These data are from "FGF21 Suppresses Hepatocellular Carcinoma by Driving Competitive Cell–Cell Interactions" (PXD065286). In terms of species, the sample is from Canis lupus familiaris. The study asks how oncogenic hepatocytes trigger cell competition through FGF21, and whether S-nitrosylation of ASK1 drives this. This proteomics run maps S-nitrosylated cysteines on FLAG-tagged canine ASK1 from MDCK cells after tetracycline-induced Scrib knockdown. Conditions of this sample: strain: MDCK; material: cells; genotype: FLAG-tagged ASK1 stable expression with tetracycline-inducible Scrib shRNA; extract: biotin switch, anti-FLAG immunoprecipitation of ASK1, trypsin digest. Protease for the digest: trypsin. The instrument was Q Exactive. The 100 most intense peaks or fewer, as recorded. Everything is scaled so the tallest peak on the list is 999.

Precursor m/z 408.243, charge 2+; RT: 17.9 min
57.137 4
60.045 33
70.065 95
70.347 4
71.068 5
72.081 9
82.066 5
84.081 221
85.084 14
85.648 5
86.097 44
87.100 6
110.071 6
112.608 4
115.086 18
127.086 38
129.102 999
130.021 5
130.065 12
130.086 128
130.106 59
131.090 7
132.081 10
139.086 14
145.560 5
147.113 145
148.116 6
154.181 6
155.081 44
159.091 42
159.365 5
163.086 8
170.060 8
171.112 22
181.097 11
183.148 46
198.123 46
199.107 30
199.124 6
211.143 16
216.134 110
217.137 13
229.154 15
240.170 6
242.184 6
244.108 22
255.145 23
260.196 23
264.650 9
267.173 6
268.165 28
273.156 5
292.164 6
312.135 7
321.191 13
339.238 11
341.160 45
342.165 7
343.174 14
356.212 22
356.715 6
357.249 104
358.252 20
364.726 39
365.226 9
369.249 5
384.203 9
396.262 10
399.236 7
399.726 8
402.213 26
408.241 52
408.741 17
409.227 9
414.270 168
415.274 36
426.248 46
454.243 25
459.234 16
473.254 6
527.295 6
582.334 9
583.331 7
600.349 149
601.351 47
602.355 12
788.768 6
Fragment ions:
mz,ion
60.045,a1
70.065,imm P
71.068,imm P M+1
84.081,imm K-NH3
85.084,imm K-NH3 M+1
86.097,imm L/I
87.100,imm L/I M+1
127.086,internal GP-CO
129.102,y1-H2O
130.086,y1-NH3
131.090,y1-NH3 M+1
147.113,y1
148.116,y1 M+1
155.081,internal GP
159.091,imm W
183.148,internal PL-CO
198.123,b2-H2O
199.107,b2-NH3
199.124,y4-NH3^2
211.143,internal PL
216.134,b2
217.137,b2 M+1
242.184,y2-H2O
244.108,internal WG
260.196,y2
268.165,internal GPL
292.164,y5-NH3^2
339.238,y3-H2O
341.160,internal WGP
342.165,internal WGP M+1
356.212,y6-NH3^2
356.715,y6-NH3^2 M+1
357.249,y3
358.252,y3 M+1
364.726,y6^2
365.226,y6^2 M+1
384.203,b3-H2O
396.262,y4-H2O
399.236,p-H2O^2
399.726,p-NH3^2
402.213,b3
408.241,p^2
408.741,p^2 M+1
414.270,y4
415.274,y4 M+1
454.243,internal WGPL
459.234,b4
600.349,y5
601.351,y5 M+1
602.355,y5 M+2
Possible sequences: {"SKWGPLK": "low", "SKWGPIK": "low"}
Leucine and isoleucine cannot be told apart here.